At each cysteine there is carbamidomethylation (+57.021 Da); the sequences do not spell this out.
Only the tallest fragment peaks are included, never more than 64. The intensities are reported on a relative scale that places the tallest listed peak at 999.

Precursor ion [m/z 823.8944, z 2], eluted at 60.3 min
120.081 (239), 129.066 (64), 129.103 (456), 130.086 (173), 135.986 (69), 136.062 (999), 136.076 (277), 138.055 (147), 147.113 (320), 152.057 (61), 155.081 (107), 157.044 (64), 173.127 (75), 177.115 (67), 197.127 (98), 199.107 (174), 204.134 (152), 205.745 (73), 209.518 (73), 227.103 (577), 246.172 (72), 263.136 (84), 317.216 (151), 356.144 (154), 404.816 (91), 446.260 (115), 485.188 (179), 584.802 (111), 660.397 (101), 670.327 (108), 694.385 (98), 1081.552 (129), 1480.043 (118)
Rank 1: (pyro)-QEVPEEEYTIELGK 90%
PTMs: cyclisation to pyroglutamate on the N-terminus
Theoretical neutral mass: 1645.7723 Da
Matched intensity: 38%
Backbone bonds with an ion: 6 of 13
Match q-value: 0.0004
Precursor neutral mass: 1645.774 Da
Order taken from the database: Q1-E5, E6-Y8, T9-I10
Assignments: y1 = 147.113 | y2 = 204.134 | y3 = 317.216 | y4 = 446.260 | y6 = 660.397 | y9 = 1081.552 | y1-H2O = 129.103 | y1-NH3 = 130.086 | PEE internal = 356.144 | PEEE internal = 485.188 | imm Y = 136.076

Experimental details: Sample details: organism: Bacillus sp. Protease used: trypsin.